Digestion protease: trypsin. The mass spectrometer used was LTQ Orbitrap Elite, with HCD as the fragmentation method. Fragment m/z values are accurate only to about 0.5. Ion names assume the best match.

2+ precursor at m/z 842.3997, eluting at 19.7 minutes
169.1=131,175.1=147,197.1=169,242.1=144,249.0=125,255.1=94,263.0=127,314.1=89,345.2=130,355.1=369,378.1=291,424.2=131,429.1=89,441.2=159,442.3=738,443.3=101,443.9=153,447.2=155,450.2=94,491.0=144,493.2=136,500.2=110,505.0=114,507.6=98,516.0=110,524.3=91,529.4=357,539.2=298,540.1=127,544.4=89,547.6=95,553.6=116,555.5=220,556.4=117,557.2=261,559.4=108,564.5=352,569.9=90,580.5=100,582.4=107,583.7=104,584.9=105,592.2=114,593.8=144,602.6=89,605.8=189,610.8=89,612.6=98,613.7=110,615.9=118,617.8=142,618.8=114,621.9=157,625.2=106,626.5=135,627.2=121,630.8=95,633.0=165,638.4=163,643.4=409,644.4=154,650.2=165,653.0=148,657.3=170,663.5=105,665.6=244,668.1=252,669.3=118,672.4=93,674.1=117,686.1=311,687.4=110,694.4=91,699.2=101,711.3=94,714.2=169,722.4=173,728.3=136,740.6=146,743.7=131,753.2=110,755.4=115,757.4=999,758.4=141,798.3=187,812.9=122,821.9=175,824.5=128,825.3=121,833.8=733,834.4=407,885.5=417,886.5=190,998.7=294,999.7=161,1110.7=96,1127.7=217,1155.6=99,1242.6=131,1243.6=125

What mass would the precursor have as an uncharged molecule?
Taking the proton mass 1.00728 off the m/z and then multiplying by 2 gives 1682.785 Da.

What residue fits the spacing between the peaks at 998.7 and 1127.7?
The distance between the peaks is 129.0, which fits the residue mass of glutamate (E), 129.0.

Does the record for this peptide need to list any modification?
Affirmative: cyclisation to pyroglutamate on the N-terminus.

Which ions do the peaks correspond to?
y1+ 175.1, y3+ 345.2, b3+ 355.1, b4-H2O+ 424.2, y4+ 442.3, y4+ isotope 443.3, y5+ 529.4, b5-H2O+ 539.2, b5+ 557.2, y10++ 564.5, y11++ or b11++ 621.9, y6+ 643.4, y6+ isotope 644.4, b6+ 686.1, y13++ 722.4, y7+ 757.4, y7+ isotope 758.4, prec-H2O++ 833.8, y8+ 885.5, y8+ isotope 886.5, y9+ 998.7, y9+ isotope 999.7, y10+ 1127.7, b10+ 1155.6, b11+ or y11+ 1242.6

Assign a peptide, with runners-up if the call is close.
1) [Gln->pyro-Glu]-QENSDELKNNSPGIR (99%)